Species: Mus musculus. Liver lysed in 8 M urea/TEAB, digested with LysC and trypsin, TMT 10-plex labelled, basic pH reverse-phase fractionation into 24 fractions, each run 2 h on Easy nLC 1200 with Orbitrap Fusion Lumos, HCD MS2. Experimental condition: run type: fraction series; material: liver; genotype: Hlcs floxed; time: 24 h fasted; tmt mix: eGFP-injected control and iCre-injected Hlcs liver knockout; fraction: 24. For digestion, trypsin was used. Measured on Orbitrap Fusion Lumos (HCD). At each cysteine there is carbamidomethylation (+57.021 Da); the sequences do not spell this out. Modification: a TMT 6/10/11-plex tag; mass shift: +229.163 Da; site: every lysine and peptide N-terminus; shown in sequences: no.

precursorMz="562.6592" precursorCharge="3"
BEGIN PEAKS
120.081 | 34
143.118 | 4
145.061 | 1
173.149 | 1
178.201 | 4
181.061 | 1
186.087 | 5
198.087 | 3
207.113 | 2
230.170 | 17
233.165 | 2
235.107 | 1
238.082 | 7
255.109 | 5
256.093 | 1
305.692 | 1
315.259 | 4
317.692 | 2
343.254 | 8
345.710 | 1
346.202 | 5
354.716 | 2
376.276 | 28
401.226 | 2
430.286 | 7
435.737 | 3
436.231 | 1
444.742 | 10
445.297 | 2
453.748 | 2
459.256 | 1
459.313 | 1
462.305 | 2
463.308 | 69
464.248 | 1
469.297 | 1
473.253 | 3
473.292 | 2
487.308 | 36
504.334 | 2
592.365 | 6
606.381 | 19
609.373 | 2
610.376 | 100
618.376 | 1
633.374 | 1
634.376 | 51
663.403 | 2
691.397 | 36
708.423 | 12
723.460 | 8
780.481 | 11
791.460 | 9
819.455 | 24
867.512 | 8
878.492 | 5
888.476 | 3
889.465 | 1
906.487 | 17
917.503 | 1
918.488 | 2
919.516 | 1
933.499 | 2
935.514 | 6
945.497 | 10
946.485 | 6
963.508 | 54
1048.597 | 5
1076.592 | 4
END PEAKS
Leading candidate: LSGFGQSGIFSK
Posterior probability: 99%
Other possibilities: none
Modified residues: only the fixed ones
Share of listed intensity explained: 87%
From protein: Alpha-methylacyl-CoA racemase (Amacr, O09174)
Position in protein: 106-117
Species: Mus musculus
Measured neutral mass: 1684.956 Da
Stretches of unproven order: none
Peak assignments: 610.376 = y3, 463.308 = y2, 963.508 = b8, 634.376 = b4, 691.397 = b5, 487.308 = b3, 120.081 = immonium F, 376.276 = y1, 819.455 = b6, 606.381 = a4, 906.487 = b7, 230.170 = cleaved tag, 780.481 = y5, 945.497 = b8-H2O, 791.460 = a6, 343.254 = b1, 867.512 = y6, 723.460 = y4, 430.286 = b2, 946.485 = b8-NH3, 935.514 = a8, 592.365 = y3-H2O, 1048.597 = a9, 878.492 = a7, 186.087 = GQ internal, 1076.592 = b9, 315.259 = a1, 888.476 = b7-H2O, 207.113 = FS-CO internal, 663.403 = a5, 445.297 = y2-H2O, 235.107 = FS internal, 469.297 = b3-H2O, 305.692 = y3++, 459.313 = a3, 889.465 = b7-NH3, 145.061 = SG internal